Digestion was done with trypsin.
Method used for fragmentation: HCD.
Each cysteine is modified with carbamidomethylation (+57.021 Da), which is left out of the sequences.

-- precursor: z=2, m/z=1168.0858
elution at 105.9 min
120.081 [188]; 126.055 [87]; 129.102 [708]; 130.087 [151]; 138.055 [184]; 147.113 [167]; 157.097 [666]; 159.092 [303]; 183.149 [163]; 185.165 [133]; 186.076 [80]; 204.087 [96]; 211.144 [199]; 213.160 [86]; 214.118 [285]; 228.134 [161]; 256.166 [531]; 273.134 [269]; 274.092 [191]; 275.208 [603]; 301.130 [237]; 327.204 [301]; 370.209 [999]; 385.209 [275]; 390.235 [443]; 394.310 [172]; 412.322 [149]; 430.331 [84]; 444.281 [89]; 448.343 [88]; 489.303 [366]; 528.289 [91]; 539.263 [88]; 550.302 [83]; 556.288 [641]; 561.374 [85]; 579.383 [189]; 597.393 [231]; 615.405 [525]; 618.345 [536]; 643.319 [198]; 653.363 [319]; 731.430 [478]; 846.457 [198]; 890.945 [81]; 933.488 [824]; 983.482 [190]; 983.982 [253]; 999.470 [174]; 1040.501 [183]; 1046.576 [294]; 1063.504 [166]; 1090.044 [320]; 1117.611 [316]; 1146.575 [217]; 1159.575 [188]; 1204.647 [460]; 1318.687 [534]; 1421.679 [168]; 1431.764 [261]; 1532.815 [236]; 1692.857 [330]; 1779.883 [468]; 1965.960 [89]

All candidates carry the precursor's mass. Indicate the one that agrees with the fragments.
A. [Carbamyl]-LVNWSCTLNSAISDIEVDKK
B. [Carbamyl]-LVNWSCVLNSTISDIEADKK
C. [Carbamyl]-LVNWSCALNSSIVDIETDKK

Answer A: [Carbamyl]-LVNWSCTLNSAISDIEVDKK.

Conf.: 0.99
Assignments: 147.11 y1, 275.21 y2, 390.24 y3, 489.30 y4, 618.35 y5, 731.43 y6, 846.46 y7, 933.49 y8, 1046.58 y9, 1117.61 y10, 1204.65 y11, 1318.69 y12, 1431.76 y13, 1532.82 y14, 1692.86 y15, 1779.88 y16, 1965.96 y17, 983.48 y17++, 1040.50 y18++, 1090.04 y19++, 157.10 b1, 256.17 b2, 370.21 b3, 556.29 b4, 643.32 b5, 130.09 y1-NH3, 550.30 y10-H2O++, 539.26 b4-NH3, 999.47 b8-H2O, 129.10 a1, 528.29 a4, 1159.58 precursor-NH3++, 214.12 int. VN, 228.13 int. LN, 273.13 int. NW-CO, 301.13 int. NW, 159.09 imm(W), 983.98 y17++ 13C